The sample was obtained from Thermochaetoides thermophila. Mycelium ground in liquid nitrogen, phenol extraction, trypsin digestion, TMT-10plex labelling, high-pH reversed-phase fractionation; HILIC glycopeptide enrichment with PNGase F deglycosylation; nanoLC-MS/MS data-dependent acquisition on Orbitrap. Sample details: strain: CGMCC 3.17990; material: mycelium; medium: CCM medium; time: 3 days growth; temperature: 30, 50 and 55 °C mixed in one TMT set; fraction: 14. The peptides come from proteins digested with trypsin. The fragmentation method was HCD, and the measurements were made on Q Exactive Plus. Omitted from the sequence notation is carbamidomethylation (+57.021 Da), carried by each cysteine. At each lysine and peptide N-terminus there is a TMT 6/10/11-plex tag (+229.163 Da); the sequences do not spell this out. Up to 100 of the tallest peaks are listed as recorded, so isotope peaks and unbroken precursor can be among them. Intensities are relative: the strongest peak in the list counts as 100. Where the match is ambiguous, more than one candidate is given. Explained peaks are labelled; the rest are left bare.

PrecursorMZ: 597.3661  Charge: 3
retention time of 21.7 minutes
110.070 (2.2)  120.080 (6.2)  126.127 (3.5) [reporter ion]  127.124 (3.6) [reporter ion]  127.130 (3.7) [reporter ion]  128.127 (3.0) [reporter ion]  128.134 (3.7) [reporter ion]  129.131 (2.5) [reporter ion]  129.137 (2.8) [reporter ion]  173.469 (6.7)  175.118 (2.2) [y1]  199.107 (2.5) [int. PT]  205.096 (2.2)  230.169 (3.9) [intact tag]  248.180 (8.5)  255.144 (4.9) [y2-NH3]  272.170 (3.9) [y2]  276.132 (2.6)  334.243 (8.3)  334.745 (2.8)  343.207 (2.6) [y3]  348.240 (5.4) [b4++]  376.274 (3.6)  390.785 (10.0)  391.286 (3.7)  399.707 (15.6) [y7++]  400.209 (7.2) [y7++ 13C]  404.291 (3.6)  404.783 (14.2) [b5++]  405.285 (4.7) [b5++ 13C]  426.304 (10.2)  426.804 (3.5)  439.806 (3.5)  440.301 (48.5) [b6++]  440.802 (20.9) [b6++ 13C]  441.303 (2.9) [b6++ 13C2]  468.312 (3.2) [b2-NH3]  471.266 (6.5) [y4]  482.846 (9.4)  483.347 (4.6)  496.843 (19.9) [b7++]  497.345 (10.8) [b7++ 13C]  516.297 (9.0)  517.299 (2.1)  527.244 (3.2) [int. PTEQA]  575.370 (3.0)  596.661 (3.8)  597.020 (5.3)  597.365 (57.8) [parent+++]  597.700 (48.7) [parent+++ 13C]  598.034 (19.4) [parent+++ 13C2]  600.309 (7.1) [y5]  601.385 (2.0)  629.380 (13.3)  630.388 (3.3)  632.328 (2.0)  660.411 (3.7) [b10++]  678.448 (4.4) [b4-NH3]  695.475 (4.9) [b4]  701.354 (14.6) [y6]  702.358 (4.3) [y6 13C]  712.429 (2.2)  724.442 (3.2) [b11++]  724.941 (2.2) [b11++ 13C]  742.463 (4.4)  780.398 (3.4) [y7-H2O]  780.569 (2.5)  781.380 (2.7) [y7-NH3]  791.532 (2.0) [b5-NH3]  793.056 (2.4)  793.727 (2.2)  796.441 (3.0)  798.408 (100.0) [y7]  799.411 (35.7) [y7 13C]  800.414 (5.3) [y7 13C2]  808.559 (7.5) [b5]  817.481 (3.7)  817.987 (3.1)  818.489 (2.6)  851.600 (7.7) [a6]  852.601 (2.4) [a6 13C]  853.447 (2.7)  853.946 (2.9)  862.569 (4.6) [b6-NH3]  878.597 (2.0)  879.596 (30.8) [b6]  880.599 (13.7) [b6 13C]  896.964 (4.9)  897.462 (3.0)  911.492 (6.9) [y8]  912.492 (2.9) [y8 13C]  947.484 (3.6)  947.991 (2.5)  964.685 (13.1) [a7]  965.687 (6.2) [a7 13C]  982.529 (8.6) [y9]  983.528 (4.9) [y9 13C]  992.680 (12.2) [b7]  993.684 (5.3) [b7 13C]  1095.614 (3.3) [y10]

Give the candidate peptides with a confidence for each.
1. RVPLIAIPTEQAPR - firm

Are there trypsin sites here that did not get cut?
Yes; the enzyme missed 1, after R1.

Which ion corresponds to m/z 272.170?
What appears at m/z 272.170 is y2, namely the last 2 residues (PR), charge 1+.

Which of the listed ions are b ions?
b4, b5, b6, b7, b10 and b11.